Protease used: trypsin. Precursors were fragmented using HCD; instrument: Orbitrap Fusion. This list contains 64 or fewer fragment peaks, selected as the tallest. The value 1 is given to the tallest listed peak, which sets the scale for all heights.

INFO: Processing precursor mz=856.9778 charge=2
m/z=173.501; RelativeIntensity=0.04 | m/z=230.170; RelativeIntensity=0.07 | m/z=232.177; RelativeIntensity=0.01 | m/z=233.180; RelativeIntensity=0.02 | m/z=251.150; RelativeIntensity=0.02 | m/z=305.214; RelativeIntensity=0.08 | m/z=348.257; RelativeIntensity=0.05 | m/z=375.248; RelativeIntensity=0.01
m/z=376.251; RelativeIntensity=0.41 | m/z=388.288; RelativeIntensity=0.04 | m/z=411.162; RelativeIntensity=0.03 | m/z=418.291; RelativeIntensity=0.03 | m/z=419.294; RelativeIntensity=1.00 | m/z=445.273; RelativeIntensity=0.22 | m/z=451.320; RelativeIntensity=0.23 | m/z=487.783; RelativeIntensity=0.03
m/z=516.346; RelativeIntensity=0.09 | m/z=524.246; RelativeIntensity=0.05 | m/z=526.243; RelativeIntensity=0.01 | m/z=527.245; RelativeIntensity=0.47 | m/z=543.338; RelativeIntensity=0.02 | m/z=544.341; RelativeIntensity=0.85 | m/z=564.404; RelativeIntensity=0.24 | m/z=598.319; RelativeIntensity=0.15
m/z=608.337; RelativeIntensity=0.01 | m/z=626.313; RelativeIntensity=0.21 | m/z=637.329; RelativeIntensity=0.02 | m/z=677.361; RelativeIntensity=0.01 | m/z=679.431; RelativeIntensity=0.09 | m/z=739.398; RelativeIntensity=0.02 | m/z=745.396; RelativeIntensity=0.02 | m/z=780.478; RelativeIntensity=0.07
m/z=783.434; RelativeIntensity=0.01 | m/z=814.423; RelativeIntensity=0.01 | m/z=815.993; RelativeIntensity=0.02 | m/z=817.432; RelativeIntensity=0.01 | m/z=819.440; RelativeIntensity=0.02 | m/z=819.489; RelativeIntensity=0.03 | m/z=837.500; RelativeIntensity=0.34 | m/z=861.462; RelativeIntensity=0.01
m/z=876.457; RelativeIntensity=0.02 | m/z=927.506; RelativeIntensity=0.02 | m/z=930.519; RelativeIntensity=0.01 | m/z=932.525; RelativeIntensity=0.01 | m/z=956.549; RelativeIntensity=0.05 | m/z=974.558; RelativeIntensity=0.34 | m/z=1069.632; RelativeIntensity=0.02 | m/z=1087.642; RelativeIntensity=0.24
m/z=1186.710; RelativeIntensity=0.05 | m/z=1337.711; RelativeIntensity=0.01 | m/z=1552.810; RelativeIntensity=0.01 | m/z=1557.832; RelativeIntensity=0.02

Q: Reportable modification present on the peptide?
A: Yes. The peptide carries the following: a TMTpro tag on the N-terminus and a TMTpro tag on K10.

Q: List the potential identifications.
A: {"[+304.2071]-DVGYHGSEIK[+304.2071]": "98%"}

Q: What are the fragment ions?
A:
* 305.214 = whole tag
* 411.162 = internal HGSE
* 451.320 = y1
* 487.783 = y6^2
* 564.404 = y2
* 739.398 = b4
* 780.478 = y4
* 819.489 = y5-18
* 837.500 = y5
* 876.457 = b5
* 956.549 = y6-18
* 974.558 = y6

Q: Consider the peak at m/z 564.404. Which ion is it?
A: Identity of m/z 564.404: y2 - the last 2 residues (IK), charge 1+.

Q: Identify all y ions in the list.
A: y1, y2, y4, y5 and y6.

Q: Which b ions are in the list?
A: b4 and b5.